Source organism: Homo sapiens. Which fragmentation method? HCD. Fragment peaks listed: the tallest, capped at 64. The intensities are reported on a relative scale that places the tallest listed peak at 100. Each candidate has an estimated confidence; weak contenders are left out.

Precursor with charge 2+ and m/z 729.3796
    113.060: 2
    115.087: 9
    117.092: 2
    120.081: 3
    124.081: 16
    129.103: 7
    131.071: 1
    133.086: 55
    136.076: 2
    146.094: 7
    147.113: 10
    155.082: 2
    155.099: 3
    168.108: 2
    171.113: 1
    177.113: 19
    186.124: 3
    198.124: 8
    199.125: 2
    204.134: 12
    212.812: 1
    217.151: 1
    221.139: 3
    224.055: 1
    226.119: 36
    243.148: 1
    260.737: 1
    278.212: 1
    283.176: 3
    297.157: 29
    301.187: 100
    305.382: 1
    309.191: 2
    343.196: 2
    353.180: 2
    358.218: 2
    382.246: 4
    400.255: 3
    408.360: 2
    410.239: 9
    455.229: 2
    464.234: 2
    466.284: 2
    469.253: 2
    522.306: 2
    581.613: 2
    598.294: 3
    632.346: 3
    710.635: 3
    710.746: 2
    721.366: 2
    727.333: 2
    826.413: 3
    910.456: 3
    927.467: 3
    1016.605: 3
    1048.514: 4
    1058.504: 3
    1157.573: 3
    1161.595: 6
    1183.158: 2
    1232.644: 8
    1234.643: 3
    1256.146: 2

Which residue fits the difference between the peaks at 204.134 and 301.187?
The residue mass of proline (P) is 97.053, which matches the gap of 97.053.

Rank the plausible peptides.
PQALGMEVTMVPGK
Reliability: confident

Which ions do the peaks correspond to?
y1 at 147.113; y2 at 204.134; y3 at 301.187; y4 at 400.255; y6 at 632.346; y10 at 1048.514; y11 at 1161.595; y12 at 1232.644; b2 at 226.119; b3 at 297.157; b4 at 410.239; b6 at 598.294; b8 at 826.413; b9 at 927.467; b10 at 1058.504; b11 at 1157.573; y1-H2O at 129.103; y2-H2O at 186.124; y3-H2O at 283.176; y4-H2O at 382.246; a2 at 198.124; PG internal at 155.082; LG internal at 171.113; a2 M+1 at 199.125

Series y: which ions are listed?
y1, y2, y3, y4, y6, y10, y11 and y12.

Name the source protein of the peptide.
Uroporphyrinogen decarboxylase (UROD, P06132), residues 91 to 104.

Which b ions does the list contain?
b2, b3, b4, b6, b8, b9, b10 and b11.

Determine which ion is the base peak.
m/z 301.187 corresponds to y3, i.e. the last 3 residues (PGK), charge 1+.